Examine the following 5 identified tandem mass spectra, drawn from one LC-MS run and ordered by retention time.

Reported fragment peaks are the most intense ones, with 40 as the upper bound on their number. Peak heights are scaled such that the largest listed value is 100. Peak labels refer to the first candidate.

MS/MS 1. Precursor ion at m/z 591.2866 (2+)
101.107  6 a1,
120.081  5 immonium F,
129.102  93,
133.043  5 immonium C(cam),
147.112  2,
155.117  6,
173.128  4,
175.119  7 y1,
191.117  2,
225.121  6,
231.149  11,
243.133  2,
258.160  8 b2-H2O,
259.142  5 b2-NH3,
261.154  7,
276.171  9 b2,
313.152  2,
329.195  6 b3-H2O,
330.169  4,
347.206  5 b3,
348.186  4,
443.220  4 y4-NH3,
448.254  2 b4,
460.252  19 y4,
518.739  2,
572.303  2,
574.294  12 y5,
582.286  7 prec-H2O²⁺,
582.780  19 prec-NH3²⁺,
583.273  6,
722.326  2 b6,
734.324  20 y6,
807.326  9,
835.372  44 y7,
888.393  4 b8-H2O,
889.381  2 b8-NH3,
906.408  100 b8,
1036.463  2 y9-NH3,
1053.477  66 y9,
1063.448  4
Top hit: KFATC(+57.02)NPSTR (0.99)
PTMs: carbamidomethylation on C5
Precursor error: -6.1 ppm
Observed mass: 1180.559 Da
Order not fixed by the main ion series: P7-S8

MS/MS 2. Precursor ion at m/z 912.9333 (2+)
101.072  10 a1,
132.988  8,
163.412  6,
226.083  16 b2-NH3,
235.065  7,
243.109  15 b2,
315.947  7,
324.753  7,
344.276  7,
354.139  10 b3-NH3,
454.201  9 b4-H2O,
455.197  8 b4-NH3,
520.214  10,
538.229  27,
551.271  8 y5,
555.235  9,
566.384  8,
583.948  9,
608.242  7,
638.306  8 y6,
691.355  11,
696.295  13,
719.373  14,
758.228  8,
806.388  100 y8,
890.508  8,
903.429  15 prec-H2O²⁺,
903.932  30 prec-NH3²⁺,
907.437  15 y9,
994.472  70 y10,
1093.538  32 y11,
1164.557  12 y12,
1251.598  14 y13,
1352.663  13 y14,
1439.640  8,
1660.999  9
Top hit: QNQTTSAVSTPASSETSK as its M+1 isotope (0.90)
PTMs: none
Observed mass: 1823.852 Da (M+1 peak)
Order not fixed by the main ion series: Q1-N2, Q3-T4, P11-A12, S14-K18

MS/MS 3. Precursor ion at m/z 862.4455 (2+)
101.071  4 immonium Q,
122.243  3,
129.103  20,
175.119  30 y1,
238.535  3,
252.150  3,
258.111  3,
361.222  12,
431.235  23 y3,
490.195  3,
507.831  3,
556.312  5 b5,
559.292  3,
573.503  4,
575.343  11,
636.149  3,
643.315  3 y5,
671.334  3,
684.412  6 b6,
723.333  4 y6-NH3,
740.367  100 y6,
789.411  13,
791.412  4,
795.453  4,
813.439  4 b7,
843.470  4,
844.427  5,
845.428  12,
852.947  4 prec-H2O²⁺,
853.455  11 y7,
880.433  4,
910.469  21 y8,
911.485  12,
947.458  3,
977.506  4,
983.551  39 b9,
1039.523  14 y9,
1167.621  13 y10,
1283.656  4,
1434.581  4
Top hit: AKIQDKEGIPPDQQR as its M+1 isotope (0.90)
PTMs: none
Observed mass: 1722.876 Da (M+1 peak)
Order not fixed by the main ion series: A1-D5, P11-D12

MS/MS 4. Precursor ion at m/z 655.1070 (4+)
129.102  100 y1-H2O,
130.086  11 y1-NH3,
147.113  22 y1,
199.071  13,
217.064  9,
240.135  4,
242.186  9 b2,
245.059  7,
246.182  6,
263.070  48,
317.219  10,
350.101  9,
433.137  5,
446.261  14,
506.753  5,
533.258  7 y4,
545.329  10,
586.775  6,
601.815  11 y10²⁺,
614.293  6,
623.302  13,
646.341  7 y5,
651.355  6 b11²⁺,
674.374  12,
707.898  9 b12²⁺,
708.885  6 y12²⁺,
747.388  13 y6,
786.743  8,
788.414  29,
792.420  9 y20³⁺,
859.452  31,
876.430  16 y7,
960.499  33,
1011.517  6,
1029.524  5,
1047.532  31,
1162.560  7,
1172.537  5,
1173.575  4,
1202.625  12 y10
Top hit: LKKTETQEKNTLPTKETIEQEK as its M+1 isotope (0.90)
PTMs: none
Observed mass: 2616.399 Da (M+1 peak)
Order not fixed by the main ion series: L1-K2, K3-N10, P13-K15, E19-E21

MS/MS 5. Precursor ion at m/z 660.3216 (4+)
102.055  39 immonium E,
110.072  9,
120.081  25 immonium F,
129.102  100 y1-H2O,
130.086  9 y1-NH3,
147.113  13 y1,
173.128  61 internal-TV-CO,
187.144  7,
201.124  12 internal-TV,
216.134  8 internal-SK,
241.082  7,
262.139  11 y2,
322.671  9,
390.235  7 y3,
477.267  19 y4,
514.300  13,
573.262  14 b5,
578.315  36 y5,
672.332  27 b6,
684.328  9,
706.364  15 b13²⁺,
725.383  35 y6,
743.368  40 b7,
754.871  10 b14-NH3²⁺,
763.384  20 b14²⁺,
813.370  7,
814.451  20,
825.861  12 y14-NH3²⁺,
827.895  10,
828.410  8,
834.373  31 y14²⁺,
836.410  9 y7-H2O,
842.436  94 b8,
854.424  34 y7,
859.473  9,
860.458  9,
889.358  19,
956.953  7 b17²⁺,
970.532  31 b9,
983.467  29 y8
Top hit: ADRETVAVKPTENNEEEFTSKDK as its M+1 isotope (0.90)
PTMs: none
Observed mass: 2637.257 Da (M+1 peak)
Order not fixed by the main ion series: A1-T5, P10-N13

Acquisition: The analysed material came from Homo sapiens. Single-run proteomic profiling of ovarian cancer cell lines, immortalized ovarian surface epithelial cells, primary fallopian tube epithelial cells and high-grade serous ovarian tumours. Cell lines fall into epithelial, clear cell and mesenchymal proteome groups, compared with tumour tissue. The sample: material: cell line; strain: PEO1. Proteins were cut into peptides with trypsin. MS/MS fragmentation: HCD.